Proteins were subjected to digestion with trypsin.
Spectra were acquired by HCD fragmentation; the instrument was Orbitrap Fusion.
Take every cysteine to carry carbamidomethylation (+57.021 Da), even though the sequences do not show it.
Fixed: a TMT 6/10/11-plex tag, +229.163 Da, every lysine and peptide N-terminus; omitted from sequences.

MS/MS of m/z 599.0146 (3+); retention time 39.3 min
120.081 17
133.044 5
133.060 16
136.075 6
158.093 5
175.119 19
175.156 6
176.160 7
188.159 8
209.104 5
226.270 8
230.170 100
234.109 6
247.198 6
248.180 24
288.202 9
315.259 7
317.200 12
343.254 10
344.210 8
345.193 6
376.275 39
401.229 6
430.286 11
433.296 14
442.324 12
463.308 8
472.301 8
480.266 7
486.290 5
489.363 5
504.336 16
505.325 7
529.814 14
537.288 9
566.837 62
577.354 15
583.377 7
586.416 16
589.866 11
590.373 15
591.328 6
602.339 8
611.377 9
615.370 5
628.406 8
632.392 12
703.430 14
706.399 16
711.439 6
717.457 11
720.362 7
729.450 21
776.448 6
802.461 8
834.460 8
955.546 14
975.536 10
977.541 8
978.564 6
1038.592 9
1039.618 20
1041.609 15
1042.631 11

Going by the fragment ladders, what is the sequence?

The precursor sits at m/z 599.0146 with charge 3+, so the neutral mass is 1794.022 Da.

y series, C-terminal residue first, counted from water plus a proton (19.018):
y1 376.275: +357.257 = K(+229.16)
y2 433.296: +57.021 = G
y3 504.336: +71.040 = A
y4 632.392: +128.056 = Q
y5 703.430: +71.038 = A
How far from the last y ion to MH+? 1091.60 = a stretch of undetermined residues

b series, read from the N-terminus, starting from a proton (1.007):
b1 343.254: +342.247 = L/I with the terminal +229.16
b2 442.324: +99.070 = V
b3 628.406: +186.082 = W
b4 729.450: +101.044 = T
b6 955.546: +226.096 = perhaps E + P (order unknown)

b 955.546 plus y 703.430 differs from the neutral mass plus two protons by 137.06 = H

Result: LVWT[226.096]HAQAGK, incomplete where a mass is shown. Leu and Ile weigh the same, so both are written L.

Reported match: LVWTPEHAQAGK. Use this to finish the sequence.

226.096 Da is PE, whose residues add up to 226.095.
Calculated mass 1794.019 Da; observed 1794.022 Da.

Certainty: 0.99
Peak labels: 230.170 (tag ion), 315.259 (a1), 343.254 (b1), 376.275 (y1), 433.296 (y2), 442.324 (b2), 504.336 (y3), 615.370 (y4-NH3), 628.406 (b3), 632.392 (y4), 703.430 (y5), 711.439 (b4-H2O), 729.450 (b4), 955.546 (b6)